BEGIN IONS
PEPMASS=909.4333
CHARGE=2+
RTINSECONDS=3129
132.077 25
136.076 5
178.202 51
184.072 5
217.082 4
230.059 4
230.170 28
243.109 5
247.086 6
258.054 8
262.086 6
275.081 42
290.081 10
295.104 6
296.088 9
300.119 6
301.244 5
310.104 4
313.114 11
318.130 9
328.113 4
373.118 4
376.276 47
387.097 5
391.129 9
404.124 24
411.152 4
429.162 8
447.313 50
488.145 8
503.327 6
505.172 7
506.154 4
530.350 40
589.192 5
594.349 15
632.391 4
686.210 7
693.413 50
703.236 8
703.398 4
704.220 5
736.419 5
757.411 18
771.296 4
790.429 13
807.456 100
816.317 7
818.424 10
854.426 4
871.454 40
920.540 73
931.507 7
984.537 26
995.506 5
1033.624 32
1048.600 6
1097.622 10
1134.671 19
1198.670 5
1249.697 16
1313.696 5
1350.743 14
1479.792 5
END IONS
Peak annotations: 376.276 (y1 +K[TMT6plex]) | 447.313 (y2 +A) | 594.349 (y3 +M[Oxidation]) | 757.411 (y4 +Y) | 871.454 (y5 +N) | 984.537 (y6 +I) | 1097.622 (y7 +L) | 1198.670 (y8 +T) | 1313.696 (y9 +D) | 275.081 (b2 +NC[Carbamidomethyl]) | 404.124 (b3 +E) | 505.172 (b4 +T) | 530.350 (y3-CH4SO) | 693.413 (y4-CH4SO) | 807.456 (y5-CH4SO) | 854.426 (y5-NH3) | 920.540 (y6-CH4SO) | 1033.624 (y7-CH4SO) | 1134.671 (y8-CH4SO) | 1249.697 (y9-CH4SO) | 1350.743 (y10-CH4SO) | 1479.792 (y11-CH4SO) | 258.054 (b2-NH3) | 387.097 (b3-NH3) | 488.145 (b4-NH3) | 703.236 (b6-H2O) | 704.220 (b6-NH3) | 816.317 (b7-H2O) | 247.086 (a2) | 300.119 (TDT-H2O internal) | 318.130 (TDT internal) | 373.118 (C[Carbamidomethyl]ET-H2O internal) | 391.129 (C[Carbamidomethyl]ET internal) | 506.154 (C[Carbamidomethyl]ETD internal) | 136.076 (immonium Y) | 230.170 (intact tag)
Interpretation: NC[Carbamidomethyl]ETDTLINYM[Oxidation]AK[TMT6plex]
Match probability: 99%
Mods: carbamidomethylation on C2, oxidation on M11 and a TMT 6/10/11-plex tag on K13
Formula: C73[13C]4H125N18[15N]O27S2
Theoretical neutral mass: 1816.8538 Da
Precursor mass error: -1.0 ppm
Matched intensity: 76%
Protein: SEC24 homolog C, COPII coat complex component (Sec24c, G3X972)
Taxon: Mus musculus
Order not fixed by the main ion series: N1-C2

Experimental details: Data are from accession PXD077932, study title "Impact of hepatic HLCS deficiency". The sample derives from Mus musculus. Recorded for this sample: run type: fraction series; material: liver; genotype: Hlcs floxed; time: 24 h fasted; tmt mix: eGFP-injected control and iCre-injected Hlcs liver knockout; fraction: 23. Peptides were generated by digestion with trypsin. Data were collected with HCD fragmentation on Orbitrap Fusion Lumos.